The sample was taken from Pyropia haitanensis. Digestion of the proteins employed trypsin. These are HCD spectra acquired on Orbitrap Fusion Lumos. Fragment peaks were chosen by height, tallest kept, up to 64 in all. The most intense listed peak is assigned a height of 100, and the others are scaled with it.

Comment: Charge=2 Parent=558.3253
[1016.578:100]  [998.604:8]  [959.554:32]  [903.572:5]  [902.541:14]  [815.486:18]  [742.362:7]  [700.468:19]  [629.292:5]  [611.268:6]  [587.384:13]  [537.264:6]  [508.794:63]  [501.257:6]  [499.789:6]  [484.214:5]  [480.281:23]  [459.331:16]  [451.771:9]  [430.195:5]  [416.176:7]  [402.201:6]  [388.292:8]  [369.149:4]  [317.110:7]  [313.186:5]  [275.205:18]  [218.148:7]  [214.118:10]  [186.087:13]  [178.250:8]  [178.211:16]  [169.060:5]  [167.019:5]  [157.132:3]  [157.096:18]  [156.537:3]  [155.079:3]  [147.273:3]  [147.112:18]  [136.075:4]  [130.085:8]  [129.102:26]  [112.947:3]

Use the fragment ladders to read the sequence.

At charge 2+, a precursor m/z of 558.3253 gives a neutral mass of 1114.636 Da.

y-ion series, C-terminus onward, starting at 19.018 (water plus a proton):
y1 147.112: +128.094 = K
y2 275.205: +128.093 = K
y3 388.292: +113.087 = L/I
y4 459.331: +71.039 = A
y5 587.384: +128.053 = Q
y6 700.468: +113.084 = L/I
y7 815.486: +115.018 = D
y9 959.554: +144.068 = perhaps G + S (order unknown)
y10 1016.578: +57.024 = G
MH+ - last y ion: 99.07 = V

In the b series, reading runs from the N-terminus and begins at a proton (1.007):
b(n) 157.096: +156.089 = perhaps R, or G + V (order unknown)
b(n) 214.118: +57.022 = G
b(n) 416.176: +202.058 = perhaps A + M, or C + V, or D + S (order unknown)

b 214.118 plus y 815.486 differs from the neutral mass plus two protons by 87.05 = S

The matching peptide is VGGSDLQALKK; 1114.635 Da is its calculated mass. Note that the steps do not separate L from I.

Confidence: 99%
Peaks accounted for: y1 at 147.112; y2 at 275.205; y3 at 388.292; y4 at 459.331; y5 at 587.384; y6 at 700.468; y7 at 815.486; y8 at 902.541; y8++ at 451.771; y9 at 959.554; y9++ at 480.281; y10 at 1016.578; y10++ at 508.794; b2 at 157.096; b3 at 214.118; b5 at 416.176; y1-NH3 at 130.085; y10-H2O++ at 499.789; a2 at 129.102; int LQA at 313.186; int GGSD at 317.110